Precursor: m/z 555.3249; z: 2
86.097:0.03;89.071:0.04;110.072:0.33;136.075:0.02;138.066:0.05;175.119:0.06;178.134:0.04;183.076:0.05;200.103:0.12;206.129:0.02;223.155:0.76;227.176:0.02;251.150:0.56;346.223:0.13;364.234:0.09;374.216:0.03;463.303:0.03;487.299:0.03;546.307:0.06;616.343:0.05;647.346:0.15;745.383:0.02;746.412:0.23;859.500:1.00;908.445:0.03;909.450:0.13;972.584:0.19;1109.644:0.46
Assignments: 175.119 -> y1; 647.346 -> y6; 746.412 -> y7; 859.500 -> y8; 972.584 -> y9; 251.150 -> b2; 364.234 -> b3; 463.303 -> b4; 346.223 -> b3-H2O; 223.155 -> a2; 1109.644 -> parent; 227.176 -> int(IL); 86.097 -> imm L/I; 110.072 -> imm H
Candidates:
1. HILVTGNTVR - 99%
Modifications: none | Calculated mass: 1108.6353 Da | Backbone bonds with an ion: 5 of 9 | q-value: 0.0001 | Measured neutral mass: 1108.635 Da

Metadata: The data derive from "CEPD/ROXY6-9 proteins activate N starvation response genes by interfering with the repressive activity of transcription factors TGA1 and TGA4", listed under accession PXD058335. The sample was sourced from Arabidopsis thaliana. Sample conditions: strain: Col-0; material: root; treatment: biotin 150 µM, 1 h; extract: streptavidin pull-down of biotinylated proteins. The digesting enzyme was trypsin. Spectra were acquired on Q Exactive HF. Note that fragments of known charge are reported as if singly charged.